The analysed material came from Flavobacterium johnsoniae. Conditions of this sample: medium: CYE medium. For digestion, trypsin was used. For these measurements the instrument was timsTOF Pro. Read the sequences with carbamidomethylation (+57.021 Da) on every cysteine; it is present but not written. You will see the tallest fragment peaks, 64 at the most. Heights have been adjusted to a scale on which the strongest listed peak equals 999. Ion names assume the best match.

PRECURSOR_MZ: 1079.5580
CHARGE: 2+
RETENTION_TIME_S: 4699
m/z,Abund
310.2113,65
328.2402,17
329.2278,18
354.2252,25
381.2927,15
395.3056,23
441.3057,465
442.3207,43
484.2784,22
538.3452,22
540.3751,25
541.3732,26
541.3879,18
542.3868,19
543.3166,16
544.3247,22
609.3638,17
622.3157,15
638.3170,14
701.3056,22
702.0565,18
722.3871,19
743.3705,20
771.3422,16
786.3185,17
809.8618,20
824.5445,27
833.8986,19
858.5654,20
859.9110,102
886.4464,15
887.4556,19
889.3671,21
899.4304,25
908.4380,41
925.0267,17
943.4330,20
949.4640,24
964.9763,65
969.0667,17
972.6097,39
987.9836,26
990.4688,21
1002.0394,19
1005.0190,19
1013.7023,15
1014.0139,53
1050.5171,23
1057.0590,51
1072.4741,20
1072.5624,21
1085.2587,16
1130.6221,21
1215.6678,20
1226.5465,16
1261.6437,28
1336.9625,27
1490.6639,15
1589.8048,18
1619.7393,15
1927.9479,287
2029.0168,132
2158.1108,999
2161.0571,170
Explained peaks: 310.21: internal VPL, 441.31: y4, 484.28: b5, 540.38: y5, 809.86: b14++, 824.54: y7, 899.43: b16-NH3++, 943.43: b9, 1005.02: b18-H2O++, 1014.01: b18++, 1215.67: y10, 1490.66: b13, 1927.95: b17, 2158.11: parent
Proposed sequence: ALGIESNEEDEFRQVPLVL [probable, 90%]
Theoretical neutral mass: 2157.0954 Da
Bond coverage: 8 of 18
Organism: Flavobacterium johnsoniae
Order not fixed by the main ion series: A1-E5, S6-E9, D10-F12, P16-L17